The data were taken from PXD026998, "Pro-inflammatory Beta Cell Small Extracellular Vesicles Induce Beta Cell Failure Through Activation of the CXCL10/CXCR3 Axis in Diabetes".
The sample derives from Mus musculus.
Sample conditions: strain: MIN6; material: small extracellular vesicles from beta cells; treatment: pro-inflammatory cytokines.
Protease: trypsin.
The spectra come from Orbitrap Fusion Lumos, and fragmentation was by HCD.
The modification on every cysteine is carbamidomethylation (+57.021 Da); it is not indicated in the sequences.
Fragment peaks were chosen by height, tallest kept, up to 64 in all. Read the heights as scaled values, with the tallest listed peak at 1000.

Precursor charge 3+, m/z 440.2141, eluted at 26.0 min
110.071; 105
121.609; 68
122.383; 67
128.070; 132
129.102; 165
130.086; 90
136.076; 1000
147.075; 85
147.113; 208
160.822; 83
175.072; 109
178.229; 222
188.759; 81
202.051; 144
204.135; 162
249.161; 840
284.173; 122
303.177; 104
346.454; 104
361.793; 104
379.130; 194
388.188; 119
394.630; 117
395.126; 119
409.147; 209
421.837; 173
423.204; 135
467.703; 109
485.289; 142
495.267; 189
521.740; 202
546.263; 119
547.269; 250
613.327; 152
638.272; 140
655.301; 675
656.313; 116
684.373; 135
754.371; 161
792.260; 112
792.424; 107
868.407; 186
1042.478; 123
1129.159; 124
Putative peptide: YISSNVCGPHGK
How sure: almost certain, 99%
Other contenders: n/a
Elemental formula: C56H87N17O18S; Calculated monoisotopic mass: 1317.6136 Da; Error: +5.2 ppm; Matched intensity: 55%; From protein: Protein jagged-1 (Jag1, Q9QXX0); Protein positions: 593-604; Protein's organism: Mus musculus; Measured neutral mass: 1317.620 Da; Residues the ladder does not order: Y1-I2, G8-H10
Fragment annotation: 110.071 (imm. H), 129.102 (y1-H2O+), 130.086 (y1-NH3+), 136.076 (imm. Y), 147.075 (int SS-CO), 147.113 (y1+), 175.072 (int SS), 204.135 (y2+), 249.161 (a2+), 495.267 (y5+), 521.740 (y10++), 638.272 (y6-NH3+), 655.301 (y6+), 754.371 (y7+), 868.407 (y8+), 1042.478 (y10+)